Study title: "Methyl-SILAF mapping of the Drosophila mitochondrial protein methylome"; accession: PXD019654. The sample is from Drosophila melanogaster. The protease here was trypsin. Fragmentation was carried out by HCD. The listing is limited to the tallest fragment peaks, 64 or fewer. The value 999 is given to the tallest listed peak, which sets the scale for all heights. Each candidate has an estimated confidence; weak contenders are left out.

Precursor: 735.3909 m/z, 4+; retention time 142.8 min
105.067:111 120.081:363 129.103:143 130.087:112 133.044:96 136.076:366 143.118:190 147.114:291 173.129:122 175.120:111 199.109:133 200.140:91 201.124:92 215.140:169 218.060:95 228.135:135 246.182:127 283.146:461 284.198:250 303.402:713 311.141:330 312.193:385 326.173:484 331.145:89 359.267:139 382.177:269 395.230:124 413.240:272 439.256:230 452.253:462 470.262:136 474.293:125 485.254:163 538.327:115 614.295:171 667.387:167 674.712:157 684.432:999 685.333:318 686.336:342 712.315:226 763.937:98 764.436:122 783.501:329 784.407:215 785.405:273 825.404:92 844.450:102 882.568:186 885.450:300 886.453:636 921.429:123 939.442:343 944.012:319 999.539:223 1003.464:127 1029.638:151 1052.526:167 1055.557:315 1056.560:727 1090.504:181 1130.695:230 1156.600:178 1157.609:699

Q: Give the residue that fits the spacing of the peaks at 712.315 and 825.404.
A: The separation is 113.089, consistent with leucine or isoleucine (L/I) at residue mass 113.084.

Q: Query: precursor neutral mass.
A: 2937.534 Da, obtained as 4 × (m/z − 1.00728).

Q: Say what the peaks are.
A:
- y1 +K, 147.11
- y2 +V, 246.18
- y3 +L, 359.27
- y4 +D, 474.29
- y6 +PL, 684.43
- y7 +V, 783.50
- y8 +V, 882.57
- y9 +F, 1029.64
- y10 +T, 1130.70
- y14²⁺, 763.94
- y17²⁺ +LSC[Carbamidomethyl], 944.01
- b2 +YF, 311.14
- b3 +A, 382.18
- b6 +LC[Carbamidomethyl]G, 712.32
- b7 +I, 825.40
- b9 +GG, 939.44
- b10 +I, 1052.53
- y1-H2O, 129.10
- y1-NH3, 130.09
- b9-H2O, 921.43
- a2, 283.15
- internal GIG, 228.14
- internal GIL, 284.20
- internal PLD, 326.17
- internal LC[Carbamidomethyl]G, 331.15
- internal PLDL, 439.26
- internal HTFV, 485.25
- internal PLDLV, 538.33
- imm. F, 120.08
- imm. C(cam), 133.04
- imm. Y, 136.08
- y14²⁺ isotope, 764.44

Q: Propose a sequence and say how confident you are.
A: YFALC[Carbamidomethyl]GIGGILSC[Carbamidomethyl]GTTHTFVVPLDLVK 99%

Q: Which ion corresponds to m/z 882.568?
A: The peak at m/z 882.568 is y8: the last 8 residues (VVPLDLVK), charge 1+.

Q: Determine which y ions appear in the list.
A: y1, y2, y3, y4, y6, y7, y8, y9, y10, y14 and y17.

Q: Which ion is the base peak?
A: mz=684.432; ion=y6; description=the last 6 residues (PLDLVK), charge 1+